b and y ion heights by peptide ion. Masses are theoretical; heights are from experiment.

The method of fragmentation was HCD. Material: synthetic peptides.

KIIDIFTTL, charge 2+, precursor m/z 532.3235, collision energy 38
132.1019 | 82 <y1+>
233.1496 | 100 <y2+>
242.1863 | 11 <b2+>
334.1973 | 3 <y3+>
355.2704 | 26 <b3+>
470.2973 | 46 <b4+>
583.3813 | 84 <b5+>
730.4498 | 20 <b6+>
831.4974 | 7 <b7+>
932.5452 | 4 <b8+>

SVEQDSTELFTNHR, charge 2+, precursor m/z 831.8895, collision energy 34
175.1190 | 66 <y1+>
187.1077 | 78 <b2+>
312.1779 | 26 <y2+>
316.1503 | 24 <b3+>
426.2208 | 32 <y3+>
527.2685 | 70 <y4+>
559.2358 | 11 <b5+>
674.3369 | 99 <y5+>
787.4210 | 80 <y6+>
916.4636 | 53 <y7+>
1017.5112 | 55 <y8+>
1104.5432 | 96 <y9+>
1219.5702 | 100 <y10+>
1347.6288 | 35 <y11+>
1476.6714 | 28 <y12+>

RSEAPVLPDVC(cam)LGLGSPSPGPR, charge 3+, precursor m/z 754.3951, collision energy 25
175.1190 | 1 <y1+>
213.6266 | 1 <y4++>
271.1401 | 1 <b5++>
272.1717 | 1 <y2+>
305.6690 | 2 <y6++>
320.6743 | 1 <b6++>
349.1850 | 1 <y7++>
373.1830 | 1 <b3+>
377.2163 | 1 <b7++>
425.7427 | 1 <b8++>
434.2378 | 1 <y9++>
444.2201 | 3 <b4+>
462.7485 | 1 <y10++>
483.2562 | 2 <b9++>
513.2780 | 1 <y5+>
519.2905 | 4 <y11++>
532.7904 | 6 <b10++>
599.3058 | 3 <y12++>
610.3307 | 28 <y6+>
612.8057 | 11 <b11++>
640.3413 | 11 <b6+>
648.8401 | 2 <y13++>
669.3477 | 7 <b12++>
697.3628 | 16 <y7+>
697.8585 | 23 <b13++>
753.4254 | 42 <b7+>
754.3842 | 100 <y8+>
754.4005 | 100 <b14++>
754.8799 | 29 <y15++>
782.9113 | 5 <b15++>
811.4219 | 1 <y16++>
826.4272 | 2 <b16++>
850.4781 | 1 <b8+>
867.4683 | 7 <y9+>
918.4697 | 1 <b18++>
924.4897 | 23 <y10+>
965.5051 | 5 <b9+>
1037.5739 | 5 <y11+>
1064.5735 | 7 <b10+>
1197.6045 | 3 <y12+>
1224.6041 | 4 <b11+>
1337.6882 | 1 <b12+>
1394.7097 | 3 <b13+>
1411.6998 | 1 <y14+>
1508.7526 | 2 <y15+>
1651.8472 | 1 <b16+>

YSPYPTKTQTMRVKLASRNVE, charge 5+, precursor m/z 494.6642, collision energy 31
148.0604 | 18 <y1+>
251.1026 | 12 <b2+>
348.1554 | 2 <b3+>
394.7167 | 1 <y7++>
458.7642 | 1 <y8++>
508.2984 | 1 <y9++>
517.2729 | 2 <y4+>
544.9665 | 2 <y14+++>
586.3489 | 4 <y10++>
587.6649 | 7 <y15+++>
604.3049 | 5 <y5+>
621.3474 | 11 <y16+++>
651.8691 | 2 <y11++>
653.6983 | 100 <y17+++>
675.3420 | 7 <y6+>
702.3930 | 11 <y12++>
708.0527 | 20 <y18+++>
766.4223 | 7 <y13++>
788.4261 | 3 <y7+>
816.9462 | 13 <y14++>
880.9936 | 9 <y15++>
931.5175 | 9 <y16++>

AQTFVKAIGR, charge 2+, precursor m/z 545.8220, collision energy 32
175.1190 | 12 <y1+>
200.1030 | 57 <b2+>
232.1404 | 10 <y2+>
272.6819 | 3 <y5++>
301.1506 | 23 <b3+>
322.2161 | 5 <y6++>
345.2245 | 10 <y3+>
395.7503 | 14 <y7++>
416.2616 | 40 <y4+>
446.2742 | 47 <y8++>
448.2191 | 5 <b4+>
510.3035 | 11 <y9++>
544.3566 | 62 <y5+>
547.2875 | 5 <b5+>
643.4250 | 55 <y6+>
746.4196 | 3 <b7+>
790.4934 | 51 <y7+>
891.5411 | 100 <y8+>

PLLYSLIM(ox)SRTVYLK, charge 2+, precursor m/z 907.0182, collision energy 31
147.1128 | 21 <y1+>
211.1441 | 100 <b2+>
260.1969 | 24 <y2+>
324.2282 | 61 <b3+>
423.2602 | 28 <y3+>
487.2915 | 19 <b4+>
522.3286 | 4 <y4+>
574.3235 | 13 <b5+>
646.3575 | 13 <b11++>
663.8762 | 6 <y11++>
687.4076 | 11 <b6+>
695.8918 | 16 <b12++>
745.4078 | 17 <y12++>
777.4235 | 16 <b13++>
800.4916 | 5 <b7+>
801.9498 | 35 <y13++>
858.4919 | 13 <y14++>
866.5094 | 24 <y7+>
1013.5448 | 19 <y8+>
1126.6289 | 28 <y9+>
1239.7130 | 13 <y10+>
1326.7450 | 40 <y11+>
1390.7762 | 13 <b12+>
1489.8083 | 40 <y12+>
1553.8396 | 8 <b13+>

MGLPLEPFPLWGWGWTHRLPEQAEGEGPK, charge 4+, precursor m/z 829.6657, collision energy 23
147.1128 | 1 <y1+>
189.0692 | 30 <b2+>
244.1656 | 1 <y2+>
301.1870 | 4 <y3+>
302.1533 | 25 <b3+>
399.2061 | 4 <b4+>
487.2511 | 2 <y5+>
512.2901 | 5 <b5+>
516.9304 | 1 <y14+++>
521.2460 | 1 <y10++>
578.9568 | 1 <y15+++>
597.9639 | 2 <y16+++>
641.3327 | 16 <b6+>
655.8386 | 2 <y12++>
659.9904 | 4 <y17+++>
678.9976 | 5 <y18+++>
687.3308 | 1 <y7+>
721.3646 | 1 <b18+++>
724.3680 | 4 <y13++>
738.3855 | 1 <b7+>
741.0240 | 7 <y19+++>
774.8919 | 7 <y14++>
778.7187 | 1 <y20+++>
811.0696 | 29 <y21+++>
815.3893 | 1 <y8+>
860.0924 | 3 <y22+++>
867.9315 | 6 <y15++>
885.4539 | 3 <b8+>
892.4433 | 68 <y23+++>
896.4423 | 14 <y16++>
935.4575 | 16 <y24+++>
973.1522 | 5 <y25+++>
982.5067 | 1 <b9+>
989.4819 | 5 <y17++>
1005.5031 | 51 <y26+++>
1005.8252 | 100 <b26+++>
1017.9927 | 15 <y18++>
1041.4847 | 3 <y10+>
1043.1978 | 1 <y27+++>
1062.2050 | 1 <y28+++>
1095.5907 | 3 <b10+>
1111.0323 | 9 <y19++>
1167.5743 | 1 <y20++>
1216.1007 | 12 <y21++>
1281.6700 | 1 <b11+>
1289.6349 | 1 <y22++>
1338.1614 | 15 <y23++>
1402.6826 | 2 <y24++>